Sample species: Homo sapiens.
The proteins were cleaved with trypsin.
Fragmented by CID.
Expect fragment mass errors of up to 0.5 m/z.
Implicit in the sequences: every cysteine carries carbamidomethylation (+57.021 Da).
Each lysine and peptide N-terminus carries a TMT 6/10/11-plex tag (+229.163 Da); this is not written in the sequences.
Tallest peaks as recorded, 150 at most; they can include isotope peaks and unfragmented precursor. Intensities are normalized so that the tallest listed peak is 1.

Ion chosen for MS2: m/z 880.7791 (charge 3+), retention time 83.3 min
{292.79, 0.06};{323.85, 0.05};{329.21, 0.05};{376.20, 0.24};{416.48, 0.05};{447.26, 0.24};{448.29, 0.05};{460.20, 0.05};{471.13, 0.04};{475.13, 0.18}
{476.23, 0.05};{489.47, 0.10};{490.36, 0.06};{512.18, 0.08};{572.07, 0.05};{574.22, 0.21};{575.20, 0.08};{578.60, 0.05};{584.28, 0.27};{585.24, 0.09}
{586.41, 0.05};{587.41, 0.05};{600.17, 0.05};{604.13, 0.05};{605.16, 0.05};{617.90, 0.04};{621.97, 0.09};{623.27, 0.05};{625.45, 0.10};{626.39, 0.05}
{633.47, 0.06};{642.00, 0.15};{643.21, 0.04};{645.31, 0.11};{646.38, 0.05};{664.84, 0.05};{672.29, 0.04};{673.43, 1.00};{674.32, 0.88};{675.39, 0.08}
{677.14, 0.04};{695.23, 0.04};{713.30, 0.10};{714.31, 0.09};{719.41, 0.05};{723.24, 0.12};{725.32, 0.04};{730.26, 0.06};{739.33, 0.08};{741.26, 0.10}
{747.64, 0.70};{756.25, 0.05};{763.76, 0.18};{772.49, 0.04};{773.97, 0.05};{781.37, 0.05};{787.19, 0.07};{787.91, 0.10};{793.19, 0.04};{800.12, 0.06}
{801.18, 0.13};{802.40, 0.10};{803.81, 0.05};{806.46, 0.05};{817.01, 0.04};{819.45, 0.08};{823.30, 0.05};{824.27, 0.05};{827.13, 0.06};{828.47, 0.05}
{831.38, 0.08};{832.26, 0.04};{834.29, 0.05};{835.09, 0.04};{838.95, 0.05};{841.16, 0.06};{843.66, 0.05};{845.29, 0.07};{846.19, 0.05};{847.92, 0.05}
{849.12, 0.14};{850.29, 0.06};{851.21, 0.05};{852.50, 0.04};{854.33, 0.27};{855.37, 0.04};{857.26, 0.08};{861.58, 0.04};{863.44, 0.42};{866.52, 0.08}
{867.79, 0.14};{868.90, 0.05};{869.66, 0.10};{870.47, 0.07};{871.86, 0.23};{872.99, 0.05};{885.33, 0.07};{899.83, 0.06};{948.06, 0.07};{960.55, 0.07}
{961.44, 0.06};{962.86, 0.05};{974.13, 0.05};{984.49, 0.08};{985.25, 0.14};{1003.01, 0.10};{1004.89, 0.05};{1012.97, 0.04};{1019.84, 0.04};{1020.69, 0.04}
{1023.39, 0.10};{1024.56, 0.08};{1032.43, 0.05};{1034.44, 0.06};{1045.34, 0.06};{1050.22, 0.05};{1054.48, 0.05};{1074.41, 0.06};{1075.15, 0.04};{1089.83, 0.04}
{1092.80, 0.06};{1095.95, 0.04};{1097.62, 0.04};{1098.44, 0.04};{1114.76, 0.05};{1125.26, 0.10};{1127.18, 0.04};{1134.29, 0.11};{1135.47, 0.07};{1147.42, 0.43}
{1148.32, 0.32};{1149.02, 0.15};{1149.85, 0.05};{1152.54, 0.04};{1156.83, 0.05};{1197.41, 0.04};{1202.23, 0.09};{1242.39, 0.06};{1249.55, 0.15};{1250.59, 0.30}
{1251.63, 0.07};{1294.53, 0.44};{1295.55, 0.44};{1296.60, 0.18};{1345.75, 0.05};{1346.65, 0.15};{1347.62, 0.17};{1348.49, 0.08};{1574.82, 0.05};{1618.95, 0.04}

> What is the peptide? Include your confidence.
VMNVPDFDFPPEFYEHAK [0.99]

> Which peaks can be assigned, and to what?
329.21 b1, 376.20 y1, 447.26 y2, 448.29 y2 isotope, 460.20 b2, 574.22 b3, 575.20 b3 isotope, 584.28 y3, 585.24 y3 isotope, 625.45 y8++, 645.31 a4, 673.43 b4 or y9++, 713.30 y4, 747.64 y10++, 885.33 b6, 984.49 y14++, 1023.39 y6, 1024.56 y6 isotope, 1032.43 b7, 1147.42 b8, 1148.32 b8 isotope, 1152.54 y7, 1249.55 y8, 1294.53 b9, 1295.55 b9 isotope, 1346.65 y9

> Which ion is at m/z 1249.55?
The peak at m/z 1249.55 is the ion y8, which here means the last 8 residues (PEFYEHAK), charge 1+.

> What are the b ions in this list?
b1, b2, b3, b6, b7, b8 and b9.